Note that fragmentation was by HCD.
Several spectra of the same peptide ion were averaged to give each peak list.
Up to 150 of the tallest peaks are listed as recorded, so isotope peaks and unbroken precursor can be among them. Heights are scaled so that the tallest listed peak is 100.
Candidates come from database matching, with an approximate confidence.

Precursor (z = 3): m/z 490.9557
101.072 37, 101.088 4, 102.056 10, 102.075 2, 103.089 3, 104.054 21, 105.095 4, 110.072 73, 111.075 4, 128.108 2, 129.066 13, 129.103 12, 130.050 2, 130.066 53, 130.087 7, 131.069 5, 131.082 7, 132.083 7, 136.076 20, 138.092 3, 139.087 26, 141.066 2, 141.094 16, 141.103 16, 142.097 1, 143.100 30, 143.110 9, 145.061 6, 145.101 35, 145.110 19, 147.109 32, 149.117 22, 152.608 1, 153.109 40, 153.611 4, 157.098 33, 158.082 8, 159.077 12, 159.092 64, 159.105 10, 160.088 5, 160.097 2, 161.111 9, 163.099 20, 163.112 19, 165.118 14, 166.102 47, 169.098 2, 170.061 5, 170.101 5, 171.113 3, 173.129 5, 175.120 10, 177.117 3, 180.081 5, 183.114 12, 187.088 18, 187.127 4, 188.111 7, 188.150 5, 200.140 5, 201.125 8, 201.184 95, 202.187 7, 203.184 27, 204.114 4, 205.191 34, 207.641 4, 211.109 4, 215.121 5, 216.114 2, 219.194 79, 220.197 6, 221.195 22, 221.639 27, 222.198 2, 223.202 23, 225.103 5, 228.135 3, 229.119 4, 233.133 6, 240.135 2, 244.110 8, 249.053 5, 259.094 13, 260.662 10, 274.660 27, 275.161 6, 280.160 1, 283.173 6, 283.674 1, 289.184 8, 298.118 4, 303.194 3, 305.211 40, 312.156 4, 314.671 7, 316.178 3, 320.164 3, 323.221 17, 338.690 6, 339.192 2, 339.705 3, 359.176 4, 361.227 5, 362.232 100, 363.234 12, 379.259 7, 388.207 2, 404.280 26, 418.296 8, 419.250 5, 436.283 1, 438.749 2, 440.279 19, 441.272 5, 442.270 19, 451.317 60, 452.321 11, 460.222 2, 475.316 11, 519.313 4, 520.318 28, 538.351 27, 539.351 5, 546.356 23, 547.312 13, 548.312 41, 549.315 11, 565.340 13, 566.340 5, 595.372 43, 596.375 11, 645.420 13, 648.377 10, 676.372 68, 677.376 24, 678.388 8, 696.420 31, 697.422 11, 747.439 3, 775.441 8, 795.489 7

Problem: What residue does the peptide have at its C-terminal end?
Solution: The residue is lysine (K).

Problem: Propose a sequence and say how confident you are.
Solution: [iTRAQ8plex]-GWQVTGSK[iTRAQ8plex]
Estimated probability: 0.99
Lower-ranked matches: n/a

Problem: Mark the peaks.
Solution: b1 362.232, b3 676.372, W immonium 159.092, y1 451.317, y3 595.372, b2 548.312, tag ion 305.211, Q immonium 101.072, y4 696.420, a2 520.318, y2 538.351, b3 13C 677.376, b1 13C 363.234, y1 13C 452.321, y3 13C 596.375, y4 13C 697.422, b2 13C 549.315, a3 648.377, y3-H2O²⁺ 289.184, b4 775.441, b3 13C2 678.388, y5 795.489, y2 13C 539.351, a4 747.439, y4-H2O²⁺ 339.705, W immonium 13C 160.097, Q immonium 13C 102.075

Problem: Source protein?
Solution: Protein YeeZ (yeeZ, P0AD12), residues 24 to 31.

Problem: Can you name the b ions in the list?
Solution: b1, b2, b3 and b4.